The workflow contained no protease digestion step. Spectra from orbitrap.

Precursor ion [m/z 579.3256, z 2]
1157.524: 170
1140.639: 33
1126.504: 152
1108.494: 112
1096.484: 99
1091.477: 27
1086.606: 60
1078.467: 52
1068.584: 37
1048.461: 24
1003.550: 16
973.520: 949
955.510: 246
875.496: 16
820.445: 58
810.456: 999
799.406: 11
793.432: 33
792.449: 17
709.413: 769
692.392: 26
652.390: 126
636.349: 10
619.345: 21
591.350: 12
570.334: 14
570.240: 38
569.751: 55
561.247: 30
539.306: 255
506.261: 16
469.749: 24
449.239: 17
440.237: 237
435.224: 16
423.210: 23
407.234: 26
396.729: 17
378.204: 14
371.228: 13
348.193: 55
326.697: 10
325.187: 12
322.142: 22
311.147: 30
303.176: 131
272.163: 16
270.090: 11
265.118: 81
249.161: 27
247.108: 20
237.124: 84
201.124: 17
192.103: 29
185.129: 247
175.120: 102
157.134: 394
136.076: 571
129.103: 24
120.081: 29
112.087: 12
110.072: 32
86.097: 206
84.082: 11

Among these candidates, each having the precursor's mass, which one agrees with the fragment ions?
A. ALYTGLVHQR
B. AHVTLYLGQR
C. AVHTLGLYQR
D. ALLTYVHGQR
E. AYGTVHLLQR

Candidate A. Matching b and y ions: 15 for A, 4 for B, 4 for C, 5 for D and 3 for E.

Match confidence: 99%
Fragment assignments: [(86.097, "imm. L/I"), (110.072, "imm. H"), (112.087, "imm. R-NH3"), (136.076, "imm. Y"), (157.134, "a2"), (175.120, "y1"), (185.129, "b2"), (237.124, "int(YT-CO)"), (247.108, "int(YT-H2O)"), (265.118, "int(YT)"), (272.163, "int(TGL)"), (303.176, "y2"), (322.142, "int(YTG)"), (326.697, "y5(2+)"), (348.193, "b3"), (371.228, "int(TGLV)"), (378.204, "int(LYT)"), (396.729, "y7-H2O(2+)"), (423.210, "y3-NH3"), (435.224, "int(LYTG)"), (440.237, "y3"), (449.239, "b4"), (506.261, "b5"), (539.306, "y4"), (591.350, "a6"), (619.345, "b6"), (652.390, "y5"), (692.392, "y6-NH3"), (709.413, "y6"), (792.449, "y7-H2O"), (793.432, "y7-NH3"), (810.456, "y7"), (955.510, "y8-H2O"), (973.520, "y8"), (1068.584, "y9-H2O"), (1086.606, "y9")]